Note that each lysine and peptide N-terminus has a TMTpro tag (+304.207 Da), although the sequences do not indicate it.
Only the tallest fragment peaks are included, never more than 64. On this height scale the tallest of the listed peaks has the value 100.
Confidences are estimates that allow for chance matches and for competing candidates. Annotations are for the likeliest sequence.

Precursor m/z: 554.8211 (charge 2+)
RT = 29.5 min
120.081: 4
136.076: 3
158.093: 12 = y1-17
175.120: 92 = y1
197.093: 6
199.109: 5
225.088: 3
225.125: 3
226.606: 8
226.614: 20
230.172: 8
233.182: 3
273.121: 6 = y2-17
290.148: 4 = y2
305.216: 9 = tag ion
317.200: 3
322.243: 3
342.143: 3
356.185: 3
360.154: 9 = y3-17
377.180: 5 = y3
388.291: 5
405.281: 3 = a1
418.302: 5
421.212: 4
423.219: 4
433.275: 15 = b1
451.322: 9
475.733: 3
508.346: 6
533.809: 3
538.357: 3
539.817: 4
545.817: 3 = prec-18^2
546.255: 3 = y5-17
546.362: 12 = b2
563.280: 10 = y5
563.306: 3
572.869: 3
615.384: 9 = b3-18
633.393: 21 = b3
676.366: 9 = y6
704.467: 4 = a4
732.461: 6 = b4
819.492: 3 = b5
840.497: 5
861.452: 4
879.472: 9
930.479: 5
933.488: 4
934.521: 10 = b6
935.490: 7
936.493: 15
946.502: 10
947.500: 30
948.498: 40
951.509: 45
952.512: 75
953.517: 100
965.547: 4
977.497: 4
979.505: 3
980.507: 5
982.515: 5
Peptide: QLSVSDR - 0.99
Monoisotopic mass: 1107.6209 Da; Precursor error: +6.1 ppm; Protein's organism: Mus musculus

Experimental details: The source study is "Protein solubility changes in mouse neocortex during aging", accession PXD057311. The sample analysed here came from Mus musculus. Conditions of this sample: run type: fraction series; material: neocortex; fraction: basic pH fraction 54. Cleavage enzyme: trypsin. For these measurements the instrument was Orbitrap Exploris 480 and fragmentation was done by HCD.